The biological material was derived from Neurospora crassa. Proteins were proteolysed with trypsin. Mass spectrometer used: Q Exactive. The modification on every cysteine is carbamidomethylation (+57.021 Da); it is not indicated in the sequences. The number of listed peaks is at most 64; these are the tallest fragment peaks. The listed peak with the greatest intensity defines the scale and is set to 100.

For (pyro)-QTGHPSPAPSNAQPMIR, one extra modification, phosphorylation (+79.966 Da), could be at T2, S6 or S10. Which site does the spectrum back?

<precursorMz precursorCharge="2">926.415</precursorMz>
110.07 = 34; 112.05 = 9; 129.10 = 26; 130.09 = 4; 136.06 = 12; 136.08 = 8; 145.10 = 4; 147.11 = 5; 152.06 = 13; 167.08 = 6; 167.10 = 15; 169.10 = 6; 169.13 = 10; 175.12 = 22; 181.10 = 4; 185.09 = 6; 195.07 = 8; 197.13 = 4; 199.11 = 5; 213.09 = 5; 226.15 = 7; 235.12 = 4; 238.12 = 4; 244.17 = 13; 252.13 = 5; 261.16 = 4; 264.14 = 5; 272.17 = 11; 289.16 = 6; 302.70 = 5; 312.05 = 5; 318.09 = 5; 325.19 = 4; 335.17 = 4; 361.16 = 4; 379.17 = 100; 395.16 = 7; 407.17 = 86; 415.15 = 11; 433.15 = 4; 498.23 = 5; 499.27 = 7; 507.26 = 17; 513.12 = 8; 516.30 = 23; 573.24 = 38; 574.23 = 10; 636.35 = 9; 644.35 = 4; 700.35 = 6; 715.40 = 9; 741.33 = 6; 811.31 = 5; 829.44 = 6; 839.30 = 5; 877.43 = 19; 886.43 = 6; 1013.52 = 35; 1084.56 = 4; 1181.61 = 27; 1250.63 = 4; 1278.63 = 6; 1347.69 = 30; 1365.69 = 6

Ion evidence (b2 at 213.09 and b4 at 407.17) fits S6, not T2. Modification at S6 explains y9^2 at 507.26, y9 at 1013.52 and y11 at 1181.61; modification at S10 does not. S6 carries the modification: (pyro)-QTGHPS(ph)PAPSNAQPMIR.

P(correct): 0.99
Fragment assignments: 110.07: immonium H; 169.10: int(PA); 175.12: y1; 185.09: a2; 195.07: b2-H2O; 213.09: b2; 235.12: int(HP); 379.17: a4; 407.17: b4; 433.15: int(PS(ph)PA); 498.23: int(PSNAQ); 499.27: y4-NH3; 507.26: y9^2; 516.30: y4; 573.24: b6-H3PO4; 644.35: y5; 715.40: y6; 741.33: b8-H3PO4; 829.44: y7; 839.30: b8; 877.43: precursor-H3PO4^2; 1013.52: y9; 1084.56: y10; 1181.61: y11; 1250.63: y12-H3PO4; 1347.69: y13-H3PO4